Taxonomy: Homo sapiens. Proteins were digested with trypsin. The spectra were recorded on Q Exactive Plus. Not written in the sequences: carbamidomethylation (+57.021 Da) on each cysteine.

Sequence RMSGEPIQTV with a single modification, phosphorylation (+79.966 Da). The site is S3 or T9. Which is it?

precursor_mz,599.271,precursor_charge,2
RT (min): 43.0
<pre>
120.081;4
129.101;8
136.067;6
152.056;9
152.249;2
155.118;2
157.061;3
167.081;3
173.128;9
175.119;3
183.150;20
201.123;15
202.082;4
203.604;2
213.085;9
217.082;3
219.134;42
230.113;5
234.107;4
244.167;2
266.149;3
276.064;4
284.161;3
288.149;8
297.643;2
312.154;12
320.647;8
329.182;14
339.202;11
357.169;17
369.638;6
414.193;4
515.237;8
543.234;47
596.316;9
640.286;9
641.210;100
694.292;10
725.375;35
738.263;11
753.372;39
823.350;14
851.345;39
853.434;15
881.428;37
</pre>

Answer: S3 (RMS[+79.9663]GEPIQTV). Checked against y2 at 219.134, b5 at 641.210 and b7 at 851.345: S3 fits, no fit for T9.

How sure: 99%
Annotated peaks: y2-H2O (201.123); y2 (219.134); internal QT (230.113); b2 (288.149); b6-H3PO4²⁺ (320.647); y3-H2O (329.182); internal PIQ (339.202); b3-H3PO4 (357.169); b6²⁺ (369.638); b4-H3PO4 (414.193); b5-H3PO4 (543.234); b6-H3PO4 (640.286); b5 (641.210); y7-H2O (725.375); b6 (738.263); b7-H3PO4 (753.372); a7 (823.350); b7 (851.345); b8-H3PO4 (881.428)